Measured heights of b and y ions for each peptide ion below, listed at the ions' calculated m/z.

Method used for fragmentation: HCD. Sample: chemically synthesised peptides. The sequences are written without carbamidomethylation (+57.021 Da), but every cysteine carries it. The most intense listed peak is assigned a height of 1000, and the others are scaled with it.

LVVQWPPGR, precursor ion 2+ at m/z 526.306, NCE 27
* 175.119[56] (y1)
* 213.160[478] (b2)
* 213.627[22] (y4++)
* 306.666[29] (y5++)
* 312.228[99] (b3)
* 329.193[79] (y3)
* 370.696[65] (y6++)
* 420.230[88] (y7++)
* 426.246[1000] (y4)
* 440.287[114] (b4)
* 612.325[733] (y5)
* 626.366[115] (b5)
* 740.384[362] (y6)
* 839.452[485] (y7)
* 938.521[34] (y8)

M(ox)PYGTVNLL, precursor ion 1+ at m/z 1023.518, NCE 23
* 245.095[54] (b2)
* 359.229[48] (y3)
* 408.159[172] (b3)
* 465.180[69] (b4)
* 559.345[28] (y5)
* 566.228[221] (b5)
* 616.366[150] (y6)
* 665.296[595] (b6)
* 779.339[163] (b7)
* 779.430[196] (y7)
* 876.483[72] (y8)
* 892.423[1000] (b8)

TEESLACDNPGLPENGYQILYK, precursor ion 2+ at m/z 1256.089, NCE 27
* 310.176[58] (y2)
* 423.260[90] (y3)
* 536.344[47] (y4)
* 631.293[50] (b6)
* 884.488[54] (y7)
* 976.465[51] (y17++)
* 1020.394[107] (b9)
* 1224.626[1000] (y10)
* 1287.552[122] (b12)
* 1337.710[76] (y11)
* 1394.731[67] (y12)
* 1491.784[445] (y13)
* 1605.827[62] (y14)
* 1880.885[93] (y16)

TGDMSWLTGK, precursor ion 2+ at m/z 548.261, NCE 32
* 147.113[90] (y1)
* 159.076[556] (b2)
* 204.134[297] (y2)
* 274.103[1000] (b3)
* 305.182[688] (y3)
* 411.713[24] (y7++)
* 418.266[354] (y4)
* 492.176[36] (b5)
* 604.345[333] (y5)
* 678.255[17] (b6)
* 691.377[789] (y6)
* 791.339[26] (b7)
* 822.418[454] (y7)
* 937.445[510] (y8)
* 994.466[460] (y9)

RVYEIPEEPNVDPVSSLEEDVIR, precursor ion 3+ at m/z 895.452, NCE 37
* 175.119[192] (y1)
* 288.203[34] (y2)
* 387.271[246] (y3)
* 502.298[103] (y4)
* 548.283[35] (b4)
* 622.330[33] (y11++)
* 631.341[125] (y5)
* 760.384[150] (y6)
* 873.468[138] (y7)
* 960.500[161] (y8)
* 1016.505[22] (b8)
* 1047.532[432] (y9)
* 1133.558[37] (y20++)
* 1146.600[142] (y10)
* 1227.600[32] (b10)
* 1243.653[1000] (y11)
* 1441.696[26] (b12)

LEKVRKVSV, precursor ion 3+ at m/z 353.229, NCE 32
* 118.086[545] (y1)
* 205.118[1000] (y2)
* 243.134[151] (b2)
* 294.695[19] (y5++)
* 304.187[25] (y3)
* 344.229[141] (y6++)
* 377.750[36] (b6++)
* 408.277[724] (y7++)
* 427.285[91] (b7++)
* 432.282[195] (y4)
* 470.297[22] (b4)
* 470.801[63] (b8++)
* 472.798[754] (y8++)
* 588.383[600] (y5)
* 626.398[18] (b5)
* 687.451[825] (y6)
* 754.493[34] (b6)
* 815.546[59] (y7)